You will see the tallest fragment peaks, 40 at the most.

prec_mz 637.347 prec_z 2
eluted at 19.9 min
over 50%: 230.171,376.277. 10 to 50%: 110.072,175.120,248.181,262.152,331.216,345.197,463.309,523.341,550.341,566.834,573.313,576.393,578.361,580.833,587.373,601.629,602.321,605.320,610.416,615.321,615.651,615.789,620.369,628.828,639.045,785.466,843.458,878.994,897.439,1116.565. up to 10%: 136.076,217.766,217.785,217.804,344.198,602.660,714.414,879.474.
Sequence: [+229.1629]-FSLHEQQR
Confidence: 98%
Modifications: a TMT 6/10/11-plex tag on the N-terminus | Chemical formula: C53[13C]4H89N16[15N]O16 | Matched intensity: 27% | Protein: TBC1 domain family member 4 (Tbc1d4, D3ZGN0) | Organism: Rattus norvegicus | Neutral mass: 1272.679 Da | Residues whose order the peaks leave open: S2-H4
Peak assignments:
110.072: immonium H
175.120: y1
230.171: cleaved tag
628.828: precursor-NH3²⁺
714.414: b4
843.458: b5
897.439: y7

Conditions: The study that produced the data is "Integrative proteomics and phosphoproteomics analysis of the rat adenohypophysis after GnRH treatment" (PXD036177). The sample under study is from Rattus norvegicus. Experimental condition: material: adenohypophysis; multiplexed conditions: negative control and GnRH (gonadorelin) treated. Peptides were generated by digestion with trypsin. Instrument used: Q Exactive HF. Fragmentation used: HCD.